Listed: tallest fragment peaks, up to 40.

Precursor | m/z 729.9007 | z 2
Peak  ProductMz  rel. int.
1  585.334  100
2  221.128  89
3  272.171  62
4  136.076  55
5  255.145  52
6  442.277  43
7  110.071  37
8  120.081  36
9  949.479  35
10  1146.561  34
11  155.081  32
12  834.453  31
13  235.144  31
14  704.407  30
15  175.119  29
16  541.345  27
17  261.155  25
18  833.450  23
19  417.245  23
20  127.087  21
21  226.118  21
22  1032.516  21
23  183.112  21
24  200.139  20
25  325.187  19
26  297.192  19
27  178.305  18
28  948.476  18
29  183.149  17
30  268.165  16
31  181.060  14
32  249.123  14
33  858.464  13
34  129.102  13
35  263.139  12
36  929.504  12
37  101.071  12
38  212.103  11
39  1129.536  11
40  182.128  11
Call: YVGPLASSVPAGVGGK (90%)
Modified residues: none; Formula: C66H107N17O20; Monoisotopic mass: 1457.7878 Da; Precursor error: -0.7 ppm; Explained intensity: 30%; Backbone bonds with an ion: 6 of 15; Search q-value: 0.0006; Measured neutral mass: 1457.787 Da; Order taken from the database: Y1-V2, G3-L5, S7-V9, P10-A11, G12-V13, G14-K16
Assignments:
129.102,y1-H2O
136.076,imm. Y
226.118,PAG internal
235.144,a2
261.155,y3
263.139,b2
268.165,GPL internal
325.187,VPAG internal
417.245,y5
585.334,y7
858.464,y10
929.504,y11
Further peaks fit a co-eluting peptide: TFNM[Oxidation]DEYVGIPR (2+, m/z 729.34): y1 175.119, b2 249.123, y2 272.171, y4 442.277, y5 541.345, y6 704.407, y7 833.450, y8 948.476

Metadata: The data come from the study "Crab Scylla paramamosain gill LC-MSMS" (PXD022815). Sample: Scylla paramamosain. enzyme=trypsin. The peptide ions were fragmented by HCD; the mass spectrometer was Orbitrap Fusion Lumos.